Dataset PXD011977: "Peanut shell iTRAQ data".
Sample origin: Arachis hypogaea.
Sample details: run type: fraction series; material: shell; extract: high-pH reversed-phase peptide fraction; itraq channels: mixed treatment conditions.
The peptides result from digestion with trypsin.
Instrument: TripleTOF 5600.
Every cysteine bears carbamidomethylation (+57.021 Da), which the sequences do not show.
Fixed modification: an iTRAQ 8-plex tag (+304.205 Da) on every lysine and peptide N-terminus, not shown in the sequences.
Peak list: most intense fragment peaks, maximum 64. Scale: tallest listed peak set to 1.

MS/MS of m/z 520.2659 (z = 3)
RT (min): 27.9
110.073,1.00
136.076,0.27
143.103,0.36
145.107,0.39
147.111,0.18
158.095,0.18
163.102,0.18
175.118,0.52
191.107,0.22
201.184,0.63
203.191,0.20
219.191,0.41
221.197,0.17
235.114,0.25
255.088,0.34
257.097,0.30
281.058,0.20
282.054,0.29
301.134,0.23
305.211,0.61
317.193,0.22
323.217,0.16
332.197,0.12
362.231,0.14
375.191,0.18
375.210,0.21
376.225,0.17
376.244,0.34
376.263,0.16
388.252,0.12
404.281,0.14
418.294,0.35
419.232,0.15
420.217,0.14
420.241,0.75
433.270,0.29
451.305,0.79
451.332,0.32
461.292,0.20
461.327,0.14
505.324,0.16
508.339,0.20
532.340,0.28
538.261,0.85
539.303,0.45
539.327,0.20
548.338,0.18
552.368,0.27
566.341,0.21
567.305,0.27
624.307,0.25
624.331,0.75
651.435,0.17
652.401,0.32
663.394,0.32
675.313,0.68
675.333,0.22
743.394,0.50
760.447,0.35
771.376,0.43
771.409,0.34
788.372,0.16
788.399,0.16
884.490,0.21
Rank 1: DFGFIHYAER, 99%
Molecular formula: C66[13C]7H103N18[15N]O19
Theoretical neutral mass: 1557.7883 Da
Matched intensity: 38%
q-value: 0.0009
Neutral mass: 1557.776 Da
Stretches of unproven order: A8-E9
Annotation:
  110.073 imm(H)
  136.076 imm(Y)
  158.095 y1-NH3
  175.118 y1
  305.211 tag ion
  375.191 y3
  420.241 b1
  538.261 y4
  539.303 a2
  567.305 b2
  624.331 b3
  675.313 y5
  771.376 y6-NH3
  771.409 b4
  788.399 y6
  884.490 b5